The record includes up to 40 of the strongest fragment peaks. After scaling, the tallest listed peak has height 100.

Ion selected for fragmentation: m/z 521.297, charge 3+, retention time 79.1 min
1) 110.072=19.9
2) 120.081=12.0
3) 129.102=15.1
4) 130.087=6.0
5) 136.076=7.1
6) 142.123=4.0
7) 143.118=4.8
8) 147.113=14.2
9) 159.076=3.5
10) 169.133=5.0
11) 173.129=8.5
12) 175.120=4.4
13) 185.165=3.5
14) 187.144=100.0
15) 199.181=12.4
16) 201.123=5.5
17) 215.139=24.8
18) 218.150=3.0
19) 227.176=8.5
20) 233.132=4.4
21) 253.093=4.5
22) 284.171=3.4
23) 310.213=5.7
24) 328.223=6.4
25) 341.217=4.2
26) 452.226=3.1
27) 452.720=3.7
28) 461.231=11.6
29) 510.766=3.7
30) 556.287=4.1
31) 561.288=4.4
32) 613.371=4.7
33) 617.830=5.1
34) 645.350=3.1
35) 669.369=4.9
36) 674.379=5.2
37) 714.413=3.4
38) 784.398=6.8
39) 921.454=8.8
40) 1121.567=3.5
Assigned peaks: 110.072 imm(H), 129.102 y1-H2O, 130.087 y1-NH3, 147.113 y1, 159.076 int(GT), 173.129 int(TV-CO), 187.144 a2, 199.181 int(II-CO), 201.123 int(TV), 215.139 b2, 227.176 int(II), 253.093 int(HD), 284.171 y2, 310.213 b3-H2O, 328.223 b3, 452.226 y8-H2O^2+, 452.720 y8-NH3^2+, 461.231 y8^2+, 510.766 y9^2+, 556.287 y5, 561.288 y10^2+, 617.830 y11^2+, 669.369 y6, 674.379 y12^2+, 784.398 y7, 921.454 y8, 1121.567 y10
Best candidate: TIILTVHDIGTNHK 0.99
Modified residues: none; Elemental formula: C69H116N20O21; Monoisotopic mass: 1560.8624 Da; Intensity explained: 83%; Precursor neutral mass: 1560.869 Da

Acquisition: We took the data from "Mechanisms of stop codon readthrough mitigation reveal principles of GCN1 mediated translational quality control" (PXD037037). Organisms in this study: Caenorhabditis elegans and Homo sapiens. Enzyme: trypsin. Instrument used: Q Exactive HF. Fragmentation used: HCD.